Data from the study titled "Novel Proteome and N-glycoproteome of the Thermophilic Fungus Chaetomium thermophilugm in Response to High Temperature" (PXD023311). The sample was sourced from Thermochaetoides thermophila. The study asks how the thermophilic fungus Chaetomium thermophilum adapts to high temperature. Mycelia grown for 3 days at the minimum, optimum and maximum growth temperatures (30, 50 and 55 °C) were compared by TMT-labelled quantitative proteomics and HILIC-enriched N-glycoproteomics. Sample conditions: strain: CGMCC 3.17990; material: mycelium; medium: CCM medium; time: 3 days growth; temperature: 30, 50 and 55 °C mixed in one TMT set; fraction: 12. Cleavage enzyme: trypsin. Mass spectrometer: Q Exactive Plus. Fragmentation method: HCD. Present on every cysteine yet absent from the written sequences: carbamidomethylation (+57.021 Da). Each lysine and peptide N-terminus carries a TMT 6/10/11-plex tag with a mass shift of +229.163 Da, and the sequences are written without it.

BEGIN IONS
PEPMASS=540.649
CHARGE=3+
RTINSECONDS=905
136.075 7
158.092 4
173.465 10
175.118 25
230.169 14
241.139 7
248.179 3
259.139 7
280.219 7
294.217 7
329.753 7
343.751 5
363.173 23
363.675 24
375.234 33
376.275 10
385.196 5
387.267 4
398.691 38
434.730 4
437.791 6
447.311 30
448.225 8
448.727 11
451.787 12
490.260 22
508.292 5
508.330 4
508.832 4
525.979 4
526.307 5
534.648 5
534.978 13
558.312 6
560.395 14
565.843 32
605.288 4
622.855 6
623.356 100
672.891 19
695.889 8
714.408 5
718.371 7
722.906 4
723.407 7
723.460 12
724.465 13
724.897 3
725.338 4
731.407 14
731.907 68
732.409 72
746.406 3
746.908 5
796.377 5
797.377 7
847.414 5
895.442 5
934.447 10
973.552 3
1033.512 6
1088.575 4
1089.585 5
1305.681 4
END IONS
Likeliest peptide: KVSELDDVTR (99%)
Modifications: only the fixed ones | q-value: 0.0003 | Protein match: Fumarate reductase (CTHT_0047930, G0SAV6) | Residues: 409-418
Peak identities: y1-NH3 = 158.092, y1 = 175.118, whole tag = 230.169, y2-NH3 = 259.139, b1^2 = 294.217, b2^2 = 343.751, y3 = 375.234, b3^2 = 387.267, b4^2 = 451.787, y4 = 490.260, b5^2 = 508.330, b5^2 isotope = 508.832, precursor-H2O^3 = 534.648, precursor-NH3^3 = 534.978, b6^2 = 565.843, y5 = 605.288, b7^2 = 623.356, b8^2 = 672.891, b9-H2O^2 = 714.408, y6 = 718.371, y7 = 847.414, y8 = 934.447, y9 = 1033.512